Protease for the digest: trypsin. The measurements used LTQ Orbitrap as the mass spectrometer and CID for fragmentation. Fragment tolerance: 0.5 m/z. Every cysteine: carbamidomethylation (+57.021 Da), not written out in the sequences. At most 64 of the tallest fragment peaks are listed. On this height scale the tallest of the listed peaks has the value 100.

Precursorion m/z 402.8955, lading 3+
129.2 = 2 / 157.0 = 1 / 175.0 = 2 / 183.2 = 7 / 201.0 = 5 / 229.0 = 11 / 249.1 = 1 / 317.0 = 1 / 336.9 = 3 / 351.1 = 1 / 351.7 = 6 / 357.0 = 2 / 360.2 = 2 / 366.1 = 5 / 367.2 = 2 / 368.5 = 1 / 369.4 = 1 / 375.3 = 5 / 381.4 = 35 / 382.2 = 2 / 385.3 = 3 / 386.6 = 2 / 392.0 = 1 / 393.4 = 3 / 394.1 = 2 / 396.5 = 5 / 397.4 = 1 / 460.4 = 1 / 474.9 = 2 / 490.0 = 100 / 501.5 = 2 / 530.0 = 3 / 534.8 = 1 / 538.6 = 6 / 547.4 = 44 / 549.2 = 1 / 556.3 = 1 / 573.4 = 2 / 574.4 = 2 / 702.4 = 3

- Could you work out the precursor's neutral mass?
  Subtract 1.00728 from the m/z and multiply the result by 3: 1205.665 Da.

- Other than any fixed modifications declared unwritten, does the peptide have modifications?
  No modifications to list.

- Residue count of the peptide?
  Peptide length = 10 residues.

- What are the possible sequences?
  - LDYIKENALK [0.98]

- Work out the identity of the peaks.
  702.4 y6 | 351.7 y6(2+) | 490.0 y8(2+) | 547.4 y9(2+) | 381.4 b6(2+) | 229.0 b2 or y6-H2O(3+)